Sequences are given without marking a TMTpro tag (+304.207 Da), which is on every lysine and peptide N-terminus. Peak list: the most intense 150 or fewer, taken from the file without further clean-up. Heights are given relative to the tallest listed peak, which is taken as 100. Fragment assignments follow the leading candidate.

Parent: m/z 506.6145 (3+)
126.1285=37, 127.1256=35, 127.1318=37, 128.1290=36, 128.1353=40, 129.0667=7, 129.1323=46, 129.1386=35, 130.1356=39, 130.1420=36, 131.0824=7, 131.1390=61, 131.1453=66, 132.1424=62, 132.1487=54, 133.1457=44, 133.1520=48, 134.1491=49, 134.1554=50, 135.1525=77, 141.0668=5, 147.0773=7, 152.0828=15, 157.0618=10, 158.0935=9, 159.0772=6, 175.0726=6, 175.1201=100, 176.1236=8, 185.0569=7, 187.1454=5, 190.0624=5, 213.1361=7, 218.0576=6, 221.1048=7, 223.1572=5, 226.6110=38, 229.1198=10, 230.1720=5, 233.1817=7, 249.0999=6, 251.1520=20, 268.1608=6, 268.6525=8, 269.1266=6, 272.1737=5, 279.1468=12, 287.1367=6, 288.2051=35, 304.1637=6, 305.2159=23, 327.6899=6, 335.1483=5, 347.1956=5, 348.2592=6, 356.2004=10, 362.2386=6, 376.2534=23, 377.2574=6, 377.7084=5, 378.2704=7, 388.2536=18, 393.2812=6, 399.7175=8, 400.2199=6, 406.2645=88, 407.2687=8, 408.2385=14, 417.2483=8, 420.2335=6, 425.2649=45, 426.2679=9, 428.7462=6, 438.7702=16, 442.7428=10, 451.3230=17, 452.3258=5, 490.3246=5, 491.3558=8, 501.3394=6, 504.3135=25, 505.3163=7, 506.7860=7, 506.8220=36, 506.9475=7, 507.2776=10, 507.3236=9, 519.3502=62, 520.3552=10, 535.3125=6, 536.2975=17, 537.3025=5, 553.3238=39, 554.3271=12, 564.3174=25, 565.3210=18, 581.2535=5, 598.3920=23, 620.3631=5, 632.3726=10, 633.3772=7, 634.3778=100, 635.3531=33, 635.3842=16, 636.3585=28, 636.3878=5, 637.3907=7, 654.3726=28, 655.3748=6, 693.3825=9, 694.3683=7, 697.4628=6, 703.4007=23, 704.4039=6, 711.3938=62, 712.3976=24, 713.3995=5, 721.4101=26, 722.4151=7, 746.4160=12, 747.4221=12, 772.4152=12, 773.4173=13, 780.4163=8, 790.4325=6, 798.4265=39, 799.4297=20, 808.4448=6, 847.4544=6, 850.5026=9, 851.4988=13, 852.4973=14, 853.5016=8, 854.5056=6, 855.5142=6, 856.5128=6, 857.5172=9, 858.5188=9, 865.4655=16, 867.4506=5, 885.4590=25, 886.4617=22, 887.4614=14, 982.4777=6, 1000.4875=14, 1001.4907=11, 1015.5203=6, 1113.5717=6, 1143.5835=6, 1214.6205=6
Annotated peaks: [(126.1285, "tag reporter"), (127.1256, "tag reporter"), (127.1318, "tag reporter"), (128.1290, "tag reporter"), (128.1353, "tag reporter"), (129.1323, "tag reporter"), (129.1386, "tag reporter"), (130.1356, "tag reporter"), (130.1420, "tag reporter"), (131.1390, "tag reporter"), (131.1453, "tag reporter"), (132.1424, "tag reporter"), (132.1487, "tag reporter"), (133.1457, "tag reporter"), (133.1520, "tag reporter"), (134.1491, "tag reporter"), (134.1554, "tag reporter"), (135.1525, "tag reporter"), (158.0935, "y1-NH3"), (175.1201, "y1"), (176.1236, "y1 iso1"), (287.1367, "y2-NH3"), (304.1637, "y2"), (305.2159, "tag ion"), (348.2592, "a1"), (376.2534, "b1"), (377.2574, "b1 iso1"), (377.7084, "y6-H2O²⁺"), (417.2483, "y3"), (504.3135, "b2"), (505.3163, "b2 iso1"), (564.3174, "y4"), (565.3210, "y4 iso1"), (632.3726, "b3"), (633.3772, "b3 iso1"), (635.3531, "y5"), (636.3585, "y5 iso1"), (746.4160, "b4"), (772.4152, "y6"), (865.4655, "b5-H2O")]
Candidate peptides: {"AQQNHAFLER": "99%"}
Cleavages seen: 9 of 9; From protein: DNA-directed RNA polymerase III subunit RPC5 (Polr3e, Q9CZT4); Location: 468-477; Species: Mus musculus

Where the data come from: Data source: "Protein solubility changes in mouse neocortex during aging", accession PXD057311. Species sampled: Mus musculus. The study examines how protein solubility changes in mouse neocortex during aging, profiling the insoluble proteome (insolubilome) as a readout of proteostasis. Neocortex tissue fractions from mice of different ages were labelled with 18-plex TMT, pooled and fractionated, so every run contains all conditions. Sample conditions: run type: fraction series; material: neocortex; fraction: basic pH fraction 54. Digestion: trypsin. Instrument = Orbitrap Exploris 480; fragmentation = HCD.